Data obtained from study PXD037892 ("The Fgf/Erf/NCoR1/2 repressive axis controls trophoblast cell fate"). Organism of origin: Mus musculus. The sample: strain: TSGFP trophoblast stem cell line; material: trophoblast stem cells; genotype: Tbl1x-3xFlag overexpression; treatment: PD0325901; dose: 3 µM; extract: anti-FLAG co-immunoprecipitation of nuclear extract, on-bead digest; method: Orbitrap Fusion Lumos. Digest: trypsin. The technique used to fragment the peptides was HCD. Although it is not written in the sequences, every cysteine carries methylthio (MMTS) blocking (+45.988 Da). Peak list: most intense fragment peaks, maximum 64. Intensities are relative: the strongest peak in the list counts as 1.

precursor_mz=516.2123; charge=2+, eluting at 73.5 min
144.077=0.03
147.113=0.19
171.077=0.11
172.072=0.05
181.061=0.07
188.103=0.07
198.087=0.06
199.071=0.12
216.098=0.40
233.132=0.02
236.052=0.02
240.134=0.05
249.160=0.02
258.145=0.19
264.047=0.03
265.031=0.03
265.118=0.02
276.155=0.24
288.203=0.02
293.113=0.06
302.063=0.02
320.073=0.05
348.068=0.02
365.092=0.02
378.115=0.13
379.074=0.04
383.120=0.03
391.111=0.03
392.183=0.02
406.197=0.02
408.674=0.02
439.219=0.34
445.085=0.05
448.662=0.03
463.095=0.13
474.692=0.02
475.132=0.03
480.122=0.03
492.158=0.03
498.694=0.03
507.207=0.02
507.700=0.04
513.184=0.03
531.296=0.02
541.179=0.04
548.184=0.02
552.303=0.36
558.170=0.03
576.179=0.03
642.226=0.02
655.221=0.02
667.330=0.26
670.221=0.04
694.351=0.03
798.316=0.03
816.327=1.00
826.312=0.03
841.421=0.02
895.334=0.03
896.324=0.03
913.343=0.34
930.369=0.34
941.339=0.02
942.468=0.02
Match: TNCDLYEK (prob. 99%)
PTMs: only the fixed ones
Formula: C42H66N10O16S2
Matched intensity: 82%
Bond coverage: 7 of 7
Source protein: Albumin (Alb, P07724)
Species: Mus musculus
Precursor neutral mass: 1030.410 Da
Order not shown by the fragments: none
Marked peaks:
147.113: y_1
188.103: a_2
198.087: b_2-H2O
199.071: b_2-NH3
216.098: b_2
236.052: int. NC-CO
258.145: y_2-H2O
264.047: int. NC
265.031: int. CD
265.118: int. YE-CO
276.155: y_2
293.113: int. YE
348.068: b_3-NH3
365.092: b_3
378.115: int. CDL
379.074: int. NCD
392.183: int. DLY
406.197: int. LYE
439.219: y_3
463.095: b_4-NH3
480.122: b_4
492.158: int. NCDL
507.207: prec-H2O++
507.700: prec-NH3++
541.179: int. CDLY
552.303: y_4
576.179: b_5-NH3
667.330: y_5
798.316: y_6-H2O
816.327: y_6
913.343: y_7-NH3
930.369: y_7